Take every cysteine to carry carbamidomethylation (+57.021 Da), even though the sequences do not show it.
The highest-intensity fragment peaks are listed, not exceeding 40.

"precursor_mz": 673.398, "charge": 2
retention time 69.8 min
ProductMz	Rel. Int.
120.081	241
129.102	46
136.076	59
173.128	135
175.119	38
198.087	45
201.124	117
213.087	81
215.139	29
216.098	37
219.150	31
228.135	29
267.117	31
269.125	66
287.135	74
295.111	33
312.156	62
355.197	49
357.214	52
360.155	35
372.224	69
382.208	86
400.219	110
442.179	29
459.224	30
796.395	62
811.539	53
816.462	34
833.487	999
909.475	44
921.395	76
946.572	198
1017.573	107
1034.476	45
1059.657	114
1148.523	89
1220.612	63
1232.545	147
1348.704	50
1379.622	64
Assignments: {"y1 +R": 175.119, "y7": 833.487, "y8 +I": 946.572, "y9 +L": 1059.657, "b3 +GGT": 216.098, "b4 +A": 287.135, "b5 +L": 400.219, "y7-NH3": 816.462, "b3-H2O": 198.087, "b4-H2O": 269.125, "b5-H2O": 382.208, "a5": 372.224, "int(IT)": 215.139, "immonium Y": 136.076}
Possible peptides:
1. GGTALIPAIITYR (confidence 90%)
Matched intensity: 52% | Backbone bonds with an ion: 5 of 12 | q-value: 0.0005 | Precursor neutral mass: 1344.781 Da | Specificity: one end was not made by the enzyme | Residues whose order the peaks leave open: G1-T3, P7-Y12

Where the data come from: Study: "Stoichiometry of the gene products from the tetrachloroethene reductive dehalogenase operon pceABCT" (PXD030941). The proteins had been digested by trypsin. Source instrument: Orbitrap Exploris 480.